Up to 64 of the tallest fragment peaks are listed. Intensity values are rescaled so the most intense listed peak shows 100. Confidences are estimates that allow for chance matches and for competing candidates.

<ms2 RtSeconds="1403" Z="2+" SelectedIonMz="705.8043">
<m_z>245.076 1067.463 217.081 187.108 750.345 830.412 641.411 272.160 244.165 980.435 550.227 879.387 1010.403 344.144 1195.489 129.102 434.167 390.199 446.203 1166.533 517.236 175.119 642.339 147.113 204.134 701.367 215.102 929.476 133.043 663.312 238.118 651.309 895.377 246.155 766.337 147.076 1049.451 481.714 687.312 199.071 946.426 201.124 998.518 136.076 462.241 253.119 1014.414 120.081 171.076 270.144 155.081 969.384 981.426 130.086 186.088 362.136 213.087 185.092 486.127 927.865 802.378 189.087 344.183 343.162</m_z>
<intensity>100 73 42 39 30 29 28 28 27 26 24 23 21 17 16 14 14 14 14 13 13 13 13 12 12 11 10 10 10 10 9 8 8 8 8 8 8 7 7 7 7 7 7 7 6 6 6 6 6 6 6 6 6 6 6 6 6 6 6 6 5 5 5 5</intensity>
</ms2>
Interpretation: DEVSTESIC(+57.02)GEGK
ID confidence: near certain, 99%
Competing matches: n/a
PTMs: carbamidomethylation on C9; Theoretical neutral mass: 1409.5980 Da; Error: -2.8 ppm; Intensity explained: 54%; Backbone bonds with an ion: 10 of 12; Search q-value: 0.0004; Residues whose order the peaks leave open: D1-E2, G10-E11
Interpreted peaks: 129.10: y1-H2O | 130.09: y1-NH3 | 133.04: immonium C(cam) | 147.11: y1 | 171.08: internal ST-H2O | 187.11: y2-NH3 | 189.09: internal ST | 201.12: internal SI | 204.13: y2 | 217.08: a2 | 245.08: b2 | 344.14: b3 | 390.20: y4 | 481.71: y9-H2O^2 | 550.23: y5 | 663.31: y6 | 750.35: y7 | 879.39: y8 | 980.44: y9 | 1049.45: y10-H2O | 1067.46: y10 | 1166.53: y11

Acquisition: The proteins had been digested by trypsin. Fragmentation | HCD.